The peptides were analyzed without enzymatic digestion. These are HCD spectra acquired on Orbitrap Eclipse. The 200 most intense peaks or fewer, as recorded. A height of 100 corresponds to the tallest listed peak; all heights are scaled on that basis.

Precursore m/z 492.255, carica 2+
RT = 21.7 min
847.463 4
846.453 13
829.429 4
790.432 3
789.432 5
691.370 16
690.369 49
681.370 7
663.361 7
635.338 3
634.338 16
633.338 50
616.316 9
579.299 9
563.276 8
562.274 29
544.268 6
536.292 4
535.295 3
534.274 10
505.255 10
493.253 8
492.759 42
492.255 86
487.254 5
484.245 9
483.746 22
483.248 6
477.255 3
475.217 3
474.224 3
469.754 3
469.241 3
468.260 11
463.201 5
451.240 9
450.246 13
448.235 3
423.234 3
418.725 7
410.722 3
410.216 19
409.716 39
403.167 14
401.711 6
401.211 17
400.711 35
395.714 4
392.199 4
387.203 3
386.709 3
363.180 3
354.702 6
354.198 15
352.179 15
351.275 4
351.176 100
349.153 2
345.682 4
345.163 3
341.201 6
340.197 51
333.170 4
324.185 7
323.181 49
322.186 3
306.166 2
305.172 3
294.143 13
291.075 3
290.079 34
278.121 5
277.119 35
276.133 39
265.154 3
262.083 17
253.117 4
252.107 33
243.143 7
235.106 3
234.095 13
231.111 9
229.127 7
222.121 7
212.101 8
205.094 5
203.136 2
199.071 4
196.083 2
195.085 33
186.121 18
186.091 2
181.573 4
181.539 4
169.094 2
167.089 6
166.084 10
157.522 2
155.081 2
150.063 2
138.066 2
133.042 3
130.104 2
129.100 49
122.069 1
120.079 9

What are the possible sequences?
HGGVPGGKQF, firm

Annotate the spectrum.
imm. F (120.079); int(PG) (155.081); y1 (166.084); b2 (195.085); b3-H2O (234.095); int(GGK) (243.143); b3 (252.107); y2-H2O (276.133); y2-NH3 (277.119); y2-NH3 isotope (278.121); y2 (294.143); a4 (323.181); a4 isotope (324.185); b4-H2O (333.170); int(PGGK) (340.197); int(PGGK) isotope (341.201); b8++ (345.682); b4 (351.176); b4 isotope (352.179); y8-NH3++ (386.709); b9-H2O++ (400.711); b9-H2O++ isotope (401.211); b9-H2O++ 2nd isotope (401.711); b9++ (409.716); b9++ isotope (410.216); b5 (448.235); int(PGGKQ) (468.260); a6 (477.255); precursor-H2O++ (483.248); precursor-NH3++ (483.746); precursor-NH3++ isotope (484.245); precursor++ (492.255); precursor++ isotope (492.759); b6 (505.255); y5 (536.292); b7-H2O (544.268); b7 (562.274); b7 isotope (563.276); y6-NH3 (616.316); y6 (633.338); y6 isotope (634.338); y6 2nd isotope (635.338); b8 (690.369); b8 isotope (691.370); y8 (789.432); y8 isotope (790.432); y9-NH3 (829.429); y9 (846.453); y9 isotope (847.463)

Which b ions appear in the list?
b2, b3, b4, b5, b6, b7, b8 and b9.

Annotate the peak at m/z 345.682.
The peak at m/z 345.682 is the ion b8++, which here means the first 8 residues (HGGVPGGK), charge 2+.

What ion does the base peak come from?
mz=351.176; ion=b4; description=the first 4 residues (HGGV), charge 1+

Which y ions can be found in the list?
y1, y2, y5, y6, y8 and y9.